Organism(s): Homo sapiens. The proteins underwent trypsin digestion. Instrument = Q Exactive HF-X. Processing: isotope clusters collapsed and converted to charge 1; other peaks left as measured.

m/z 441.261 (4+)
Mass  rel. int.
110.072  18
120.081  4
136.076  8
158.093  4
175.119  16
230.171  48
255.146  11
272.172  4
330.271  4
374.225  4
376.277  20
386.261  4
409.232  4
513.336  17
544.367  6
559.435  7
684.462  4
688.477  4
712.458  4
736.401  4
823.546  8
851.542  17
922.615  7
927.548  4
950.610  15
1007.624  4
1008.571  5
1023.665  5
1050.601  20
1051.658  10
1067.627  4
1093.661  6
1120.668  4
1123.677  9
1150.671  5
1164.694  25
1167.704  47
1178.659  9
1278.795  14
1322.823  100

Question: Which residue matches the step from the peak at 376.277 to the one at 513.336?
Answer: That is a gap of 137.059, so it matches histidine (H) (residue mass 137.059).

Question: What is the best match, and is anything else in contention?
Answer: [+229.1629]-GSFGK[+229.1629]DQAHK[+229.1629]
P(correct): 0.99
Could also be: none

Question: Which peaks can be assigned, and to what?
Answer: 110.072 immonium H | 120.081 immonium F | 230.171 tag ion | 374.225 b_2 | 376.277 y_1 | 513.336 y_2 | 1050.601 b_6 | 1150.671 a_7 | 1178.659 b_7

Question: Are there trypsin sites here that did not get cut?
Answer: Yes: after K5 (1 in all).